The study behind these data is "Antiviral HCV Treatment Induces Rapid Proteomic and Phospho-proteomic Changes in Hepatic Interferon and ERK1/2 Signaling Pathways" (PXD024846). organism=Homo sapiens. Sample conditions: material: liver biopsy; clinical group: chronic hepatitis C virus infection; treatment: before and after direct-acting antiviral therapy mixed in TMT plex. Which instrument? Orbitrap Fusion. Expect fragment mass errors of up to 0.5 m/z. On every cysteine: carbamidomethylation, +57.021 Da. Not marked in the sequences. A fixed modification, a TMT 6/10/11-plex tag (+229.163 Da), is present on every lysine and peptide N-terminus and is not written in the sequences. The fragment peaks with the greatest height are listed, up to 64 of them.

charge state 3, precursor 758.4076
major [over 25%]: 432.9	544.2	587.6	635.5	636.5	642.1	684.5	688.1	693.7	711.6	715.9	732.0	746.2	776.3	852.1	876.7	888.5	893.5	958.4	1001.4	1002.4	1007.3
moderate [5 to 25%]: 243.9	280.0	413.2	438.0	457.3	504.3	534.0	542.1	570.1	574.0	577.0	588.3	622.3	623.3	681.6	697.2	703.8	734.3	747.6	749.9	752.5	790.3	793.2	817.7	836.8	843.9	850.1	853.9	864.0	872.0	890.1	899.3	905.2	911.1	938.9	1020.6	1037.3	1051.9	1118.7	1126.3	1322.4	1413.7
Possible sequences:
1. ASSLPPT[Phospho]TAHILSALLESR (confidence 0.50)
2. ASSLPPTT[Phospho]AHILSALLESR (confidence 0.40)
Same sequence; the site is what is uncertain.
Source protein: Dual 3',5'-cyclic-AMP and -GMP phosphodiesterase 11A (PDE11A, Q9HCR9)
Residues: 161-179
Neutral mass: 2272.201 Da
Fragment annotation for the leading candidate: y4 504.3, y6 688.1, y8 888.5, y9 1001.4, y13²⁺ 746.2, y15²⁺ 843.9, b4 588.3, b11²⁺ 693.7, b12²⁺ 749.9, b13²⁺ 793.2, b10-H3PO4²⁺ 587.6, b16-H3PO4²⁺ 893.5, b4-H2O or y10²⁺ 570.1, precursor-H2O³⁺ 752.5, y9+i 1002.4